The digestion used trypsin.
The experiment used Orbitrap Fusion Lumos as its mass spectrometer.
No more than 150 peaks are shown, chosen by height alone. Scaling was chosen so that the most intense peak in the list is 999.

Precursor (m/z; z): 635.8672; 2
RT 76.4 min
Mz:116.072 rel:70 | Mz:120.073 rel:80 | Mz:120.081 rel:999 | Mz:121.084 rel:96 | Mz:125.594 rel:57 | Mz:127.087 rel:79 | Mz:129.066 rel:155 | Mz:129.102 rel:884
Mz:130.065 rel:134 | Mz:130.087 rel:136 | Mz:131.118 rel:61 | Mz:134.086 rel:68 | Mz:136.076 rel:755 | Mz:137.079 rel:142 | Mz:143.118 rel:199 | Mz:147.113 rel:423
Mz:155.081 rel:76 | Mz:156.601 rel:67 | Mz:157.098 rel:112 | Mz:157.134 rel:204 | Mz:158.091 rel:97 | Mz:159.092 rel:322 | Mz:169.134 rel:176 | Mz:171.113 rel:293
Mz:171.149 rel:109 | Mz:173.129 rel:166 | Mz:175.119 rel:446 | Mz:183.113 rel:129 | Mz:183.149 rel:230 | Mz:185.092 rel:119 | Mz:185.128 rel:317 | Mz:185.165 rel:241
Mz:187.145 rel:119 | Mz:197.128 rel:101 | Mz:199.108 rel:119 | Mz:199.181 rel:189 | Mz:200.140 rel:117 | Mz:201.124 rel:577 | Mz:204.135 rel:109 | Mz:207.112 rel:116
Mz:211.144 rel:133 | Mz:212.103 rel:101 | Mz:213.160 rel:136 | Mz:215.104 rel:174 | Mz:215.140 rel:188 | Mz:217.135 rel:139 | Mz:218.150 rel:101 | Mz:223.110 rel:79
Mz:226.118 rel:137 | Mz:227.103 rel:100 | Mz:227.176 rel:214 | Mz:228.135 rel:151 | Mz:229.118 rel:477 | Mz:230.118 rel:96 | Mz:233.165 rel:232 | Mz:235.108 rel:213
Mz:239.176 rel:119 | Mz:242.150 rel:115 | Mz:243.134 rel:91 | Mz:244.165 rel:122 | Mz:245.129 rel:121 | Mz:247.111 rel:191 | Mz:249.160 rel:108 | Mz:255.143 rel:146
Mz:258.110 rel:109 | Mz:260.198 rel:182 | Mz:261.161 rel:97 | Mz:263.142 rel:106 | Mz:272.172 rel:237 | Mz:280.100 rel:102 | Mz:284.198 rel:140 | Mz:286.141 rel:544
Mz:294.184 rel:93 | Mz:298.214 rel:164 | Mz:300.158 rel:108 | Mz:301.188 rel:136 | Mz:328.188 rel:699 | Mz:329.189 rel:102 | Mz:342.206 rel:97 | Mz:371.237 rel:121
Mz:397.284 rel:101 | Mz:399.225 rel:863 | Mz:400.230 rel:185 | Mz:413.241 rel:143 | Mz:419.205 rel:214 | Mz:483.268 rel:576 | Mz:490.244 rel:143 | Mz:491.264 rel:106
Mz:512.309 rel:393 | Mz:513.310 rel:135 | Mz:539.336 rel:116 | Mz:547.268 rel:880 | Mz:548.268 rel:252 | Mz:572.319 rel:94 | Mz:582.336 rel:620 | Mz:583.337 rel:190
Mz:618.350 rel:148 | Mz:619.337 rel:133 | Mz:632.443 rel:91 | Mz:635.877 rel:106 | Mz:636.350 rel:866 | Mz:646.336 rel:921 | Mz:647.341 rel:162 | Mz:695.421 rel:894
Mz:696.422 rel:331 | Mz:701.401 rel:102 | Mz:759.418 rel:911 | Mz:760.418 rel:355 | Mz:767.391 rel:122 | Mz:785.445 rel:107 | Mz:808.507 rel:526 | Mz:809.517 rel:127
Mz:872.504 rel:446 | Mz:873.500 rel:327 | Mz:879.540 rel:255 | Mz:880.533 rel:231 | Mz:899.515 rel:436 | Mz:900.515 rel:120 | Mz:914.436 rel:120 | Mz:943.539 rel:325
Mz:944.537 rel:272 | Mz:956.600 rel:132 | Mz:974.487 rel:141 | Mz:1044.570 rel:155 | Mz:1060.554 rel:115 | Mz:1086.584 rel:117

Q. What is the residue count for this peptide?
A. 12 residues in total.

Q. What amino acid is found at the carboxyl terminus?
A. The residue is arginine (R).

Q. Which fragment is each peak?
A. 175.119 y1, 272.172 y2, 419.205 y3, 490.244 y4, 547.268 y5, 646.336 y6, 759.418 y7, 872.504 y8, 943.539 y9, 229.118 b2, 328.188 b3, 399.225 b4, 512.309 b5, 158.091 y1-NH3, 255.143 y2-NH3, 483.268 y5-CH4SO, 582.336 y6-CH4SO, 695.421 y7-CH4SO, 808.507 y8-CH4SO, 879.540 y9-CH4SO, 201.124 a2, 228.135 int(VGA), 284.198 int(VAI), 286.141 int(DVA), 298.214 int(AIL), 397.284 int(VAIL), 329.189 b3 M+1, 400.230 b4 M+1, 513.310 b5 M+1, 548.268 y5 M+1, 583.337 y6-CH4SO M+1, 647.341 y6 M+1, 696.422 y7-CH4SO M+1, 760.418 y7 M+1, 809.517 y8-CH4SO M+1, 873.500 y8 M+1, 944.537 y9 M+1

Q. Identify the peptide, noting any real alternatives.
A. IDVAILVGAM[Oxidation]PR
Estimated confidence: 0.99